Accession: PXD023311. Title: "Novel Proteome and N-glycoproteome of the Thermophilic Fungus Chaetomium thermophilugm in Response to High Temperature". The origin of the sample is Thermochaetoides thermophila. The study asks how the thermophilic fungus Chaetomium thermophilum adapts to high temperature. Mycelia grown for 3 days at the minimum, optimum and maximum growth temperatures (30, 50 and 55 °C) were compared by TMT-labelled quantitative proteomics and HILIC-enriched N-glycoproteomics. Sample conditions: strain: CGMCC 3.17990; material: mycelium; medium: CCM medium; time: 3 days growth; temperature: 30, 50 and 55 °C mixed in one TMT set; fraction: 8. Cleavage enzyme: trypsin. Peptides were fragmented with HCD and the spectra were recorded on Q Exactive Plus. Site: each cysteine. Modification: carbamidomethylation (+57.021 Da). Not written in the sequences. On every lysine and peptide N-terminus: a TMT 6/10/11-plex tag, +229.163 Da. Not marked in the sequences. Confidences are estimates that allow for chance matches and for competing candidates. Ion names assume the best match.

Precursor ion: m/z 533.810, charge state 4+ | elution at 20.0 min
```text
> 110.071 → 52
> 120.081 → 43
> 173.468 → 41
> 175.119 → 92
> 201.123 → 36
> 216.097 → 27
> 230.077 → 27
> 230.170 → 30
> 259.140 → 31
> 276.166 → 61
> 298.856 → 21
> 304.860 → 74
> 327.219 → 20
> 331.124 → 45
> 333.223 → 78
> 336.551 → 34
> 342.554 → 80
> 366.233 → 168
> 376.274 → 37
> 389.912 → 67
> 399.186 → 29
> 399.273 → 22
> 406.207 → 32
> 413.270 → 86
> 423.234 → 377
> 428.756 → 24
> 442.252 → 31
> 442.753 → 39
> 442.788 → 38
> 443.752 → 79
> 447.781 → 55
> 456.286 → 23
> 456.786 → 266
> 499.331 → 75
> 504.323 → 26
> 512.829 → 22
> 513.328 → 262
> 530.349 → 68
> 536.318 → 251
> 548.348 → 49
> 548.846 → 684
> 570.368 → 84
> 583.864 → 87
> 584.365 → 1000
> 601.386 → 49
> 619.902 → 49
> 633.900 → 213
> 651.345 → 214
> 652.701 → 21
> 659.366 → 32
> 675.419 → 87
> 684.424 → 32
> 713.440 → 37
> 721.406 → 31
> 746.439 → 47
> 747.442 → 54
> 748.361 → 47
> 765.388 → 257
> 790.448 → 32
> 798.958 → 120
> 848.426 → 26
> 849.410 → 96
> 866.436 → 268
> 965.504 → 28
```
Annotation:
* 175.119 = y1 +R
* 276.166 = y2 +T
* 423.234 = y3 +F
* 536.318 = y4 +I
* 651.345 = y5 +D
* 765.388 = y6 +N
* 866.436 = y7 +T
* 965.504 = y8 +V
* 413.270 = b3 2+ +KTH
* 456.786 = b4 2+ +S
* 304.860 = b4 3+
* 513.328 = b5 2+ +L
* 342.554 = b5 3+
* 548.846 = b6 2+ +A
* 366.233 = b6 3+
* 584.365 = b7 2+ +A
* 389.912 = b7 3+
* 633.900 = b8 2+ +V
* 684.424 = b9 2+ +T
* 798.958 = b11 2+ +ND
* 259.140 = y2-NH3
* 406.207 = y3-NH3
* 748.361 = y6-NH3
* 848.426 = y7-H2O
* 849.410 = y7-NH3
* 447.781 = b4-H2O 2+
* 504.323 = b5-H2O 2+
* 675.419 = b9-H2O 2+
* 790.448 = b11-NH3 2+
* 201.123 = SL internal
* 216.097 = TN internal
* 230.077 = ND internal
* 331.124 = TND internal
* 110.071 = imm. H
* 120.081 = imm. F
* 230.170 = whole tag
Top candidate: KTHSLAAVTNDIFTR
Confidence in the match: 0.99
Mods: only the fixed ones
Calculated mass: 2131.2155 Da
Backbone bonds with an ion: 12 of 14
Protein: Urease accessory protein ureG-like protein (CTHT_0002190, G0RZ97)
Protein's organism: Chaetomium thermophilum